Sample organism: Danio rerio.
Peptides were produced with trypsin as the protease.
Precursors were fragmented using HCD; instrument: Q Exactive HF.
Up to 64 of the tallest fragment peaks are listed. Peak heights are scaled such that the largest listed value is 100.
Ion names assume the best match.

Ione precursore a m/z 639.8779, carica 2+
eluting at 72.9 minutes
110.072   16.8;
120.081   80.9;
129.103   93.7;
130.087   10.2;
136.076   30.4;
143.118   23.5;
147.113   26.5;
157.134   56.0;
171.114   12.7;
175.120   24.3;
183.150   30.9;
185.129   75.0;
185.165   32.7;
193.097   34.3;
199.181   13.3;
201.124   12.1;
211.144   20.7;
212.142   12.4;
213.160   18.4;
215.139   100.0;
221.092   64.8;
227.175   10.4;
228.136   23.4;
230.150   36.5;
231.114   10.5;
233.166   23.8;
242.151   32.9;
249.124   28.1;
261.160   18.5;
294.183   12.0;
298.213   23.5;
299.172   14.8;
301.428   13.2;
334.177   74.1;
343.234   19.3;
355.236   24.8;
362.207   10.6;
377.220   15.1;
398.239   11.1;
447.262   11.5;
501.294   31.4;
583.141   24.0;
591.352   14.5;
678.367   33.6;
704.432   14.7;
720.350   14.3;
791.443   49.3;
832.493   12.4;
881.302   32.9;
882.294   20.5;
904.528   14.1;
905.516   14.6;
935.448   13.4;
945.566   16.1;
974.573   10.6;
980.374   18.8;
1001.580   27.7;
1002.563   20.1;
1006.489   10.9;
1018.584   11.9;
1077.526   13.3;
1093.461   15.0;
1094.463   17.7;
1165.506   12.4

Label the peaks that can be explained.
ion	m/z
y2	215.139
y3	343.234
y5	591.352
y6	704.432
y7	832.493
y8	945.566
b2	221.092
b3	334.177
b4	447.262
a2	193.097
internal LLQ	355.236
internal IFT	362.207
internal FTK	377.220
imm F	120.081
imm Y	136.076

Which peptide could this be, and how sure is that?
GYLLQIFTKPV (prob. 0.99)

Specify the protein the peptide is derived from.
4-hydroxyphenylpyruvate dioxygenase (hpd, Q6TGZ5), residues 331 to 341; it is shared, with other genes numbering 2.

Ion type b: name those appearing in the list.
b2, b3 and b4.

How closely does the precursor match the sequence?
Theory gives m/z 639.8765; the error is then +2.3 ppm.